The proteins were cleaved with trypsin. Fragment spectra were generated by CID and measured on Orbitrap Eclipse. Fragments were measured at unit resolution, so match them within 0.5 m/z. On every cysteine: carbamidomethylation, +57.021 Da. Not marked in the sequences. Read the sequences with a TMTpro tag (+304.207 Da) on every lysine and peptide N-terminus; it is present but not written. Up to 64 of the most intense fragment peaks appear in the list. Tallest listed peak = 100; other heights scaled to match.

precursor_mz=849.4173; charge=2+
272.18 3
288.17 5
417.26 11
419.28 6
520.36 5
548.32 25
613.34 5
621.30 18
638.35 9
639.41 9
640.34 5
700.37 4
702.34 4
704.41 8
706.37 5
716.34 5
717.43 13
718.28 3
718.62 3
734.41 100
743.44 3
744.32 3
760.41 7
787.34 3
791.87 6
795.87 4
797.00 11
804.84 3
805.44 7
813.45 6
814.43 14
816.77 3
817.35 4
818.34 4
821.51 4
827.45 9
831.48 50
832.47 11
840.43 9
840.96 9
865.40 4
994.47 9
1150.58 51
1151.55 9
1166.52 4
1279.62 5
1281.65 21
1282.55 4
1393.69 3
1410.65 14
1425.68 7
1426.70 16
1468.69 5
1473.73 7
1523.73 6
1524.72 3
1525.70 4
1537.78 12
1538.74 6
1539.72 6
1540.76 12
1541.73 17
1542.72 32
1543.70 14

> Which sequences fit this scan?
- NEPGYETADELR	99%

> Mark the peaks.
ion	m/z
y2	288.17
y3	417.26
y6	704.41
y10	1150.58
y11	1279.62
b1	419.28
b2	548.32
b4	702.34
b5	865.40
b6	994.47
b8	1166.52
b9	1281.65
b10	1410.65
b11	1523.73
b10-NH3	1393.69
a2	520.36
precursor-H2O 2+	840.43
y10 13C	1151.55
b9 13C	1282.55
b11 13C	1524.72

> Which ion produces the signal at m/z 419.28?
m/z 419.28 is labelled b1, which refers to the first residue (N), charge 1+.

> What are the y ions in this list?
y2, y3, y6, y10 and y11.

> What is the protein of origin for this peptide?
VWFA domain-containing protein (KY5_3484, A0A291QA48), residues 156 to 167.

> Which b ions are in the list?
b1, b2, b4, b5, b6, b8, b9, b10 and b11.